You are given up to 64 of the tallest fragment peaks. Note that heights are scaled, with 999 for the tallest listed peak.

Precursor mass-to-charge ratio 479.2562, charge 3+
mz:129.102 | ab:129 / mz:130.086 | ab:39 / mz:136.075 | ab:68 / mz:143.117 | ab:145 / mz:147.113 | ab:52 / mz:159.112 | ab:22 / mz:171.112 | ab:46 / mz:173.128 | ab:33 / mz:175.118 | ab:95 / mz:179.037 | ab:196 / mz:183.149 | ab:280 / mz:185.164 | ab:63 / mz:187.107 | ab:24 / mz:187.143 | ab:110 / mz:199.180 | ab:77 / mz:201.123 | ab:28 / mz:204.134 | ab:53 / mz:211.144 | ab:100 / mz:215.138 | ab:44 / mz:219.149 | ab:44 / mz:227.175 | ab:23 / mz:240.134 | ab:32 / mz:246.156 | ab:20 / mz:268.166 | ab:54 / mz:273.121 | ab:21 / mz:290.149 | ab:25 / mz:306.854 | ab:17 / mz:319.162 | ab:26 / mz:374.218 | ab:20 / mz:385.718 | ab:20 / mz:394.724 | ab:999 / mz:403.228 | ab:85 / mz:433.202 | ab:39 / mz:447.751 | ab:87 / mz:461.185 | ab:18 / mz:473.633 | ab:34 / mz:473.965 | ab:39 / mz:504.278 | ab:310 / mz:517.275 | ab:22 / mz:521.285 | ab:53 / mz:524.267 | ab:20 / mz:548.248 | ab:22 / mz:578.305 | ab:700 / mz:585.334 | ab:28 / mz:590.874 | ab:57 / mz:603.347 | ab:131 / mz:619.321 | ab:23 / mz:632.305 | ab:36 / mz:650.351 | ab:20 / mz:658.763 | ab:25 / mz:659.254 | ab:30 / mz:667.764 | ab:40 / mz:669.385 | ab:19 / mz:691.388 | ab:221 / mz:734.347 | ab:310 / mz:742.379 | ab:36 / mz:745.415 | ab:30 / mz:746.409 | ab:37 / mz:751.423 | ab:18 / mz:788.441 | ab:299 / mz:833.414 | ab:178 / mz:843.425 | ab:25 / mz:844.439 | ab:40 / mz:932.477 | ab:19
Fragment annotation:
y1 +R	175.118
y2 +D	290.149
y3 +L	403.228
y4 +T	504.278
y5 +V	603.347
b2 +SV	187.107
b5 +REF	619.321
b6 +D	734.347
b7 +V	833.414
b8 +V	932.477
b9++ +T	517.275
y2-NH3	273.121
y5-H2O	585.334
a2	159.112
REFD internal	548.248
Best hit: SVREFDVVTLDR, 99%
PTMs: none
Calculated mass: 1434.7467 Da
Precursor error: +0.1 ppm
Matched intensity: 22%
Bonds covered: 8 of 11
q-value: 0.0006
Observed mass: 1434.747 Da
Order not fixed by the main ion series: S1-V2, R3-F5

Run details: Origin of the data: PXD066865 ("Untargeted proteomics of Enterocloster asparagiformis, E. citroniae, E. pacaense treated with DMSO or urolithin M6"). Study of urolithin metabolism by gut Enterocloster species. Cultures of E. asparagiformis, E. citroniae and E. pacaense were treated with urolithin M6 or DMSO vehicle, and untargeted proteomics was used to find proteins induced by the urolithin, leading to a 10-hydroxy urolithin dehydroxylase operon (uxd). Recorded for this sample: material: cell lysate; treatment: vehicle (DMSO); time: 4 h. Enzyme: trypsin. Data were collected on Orbitrap Fusion.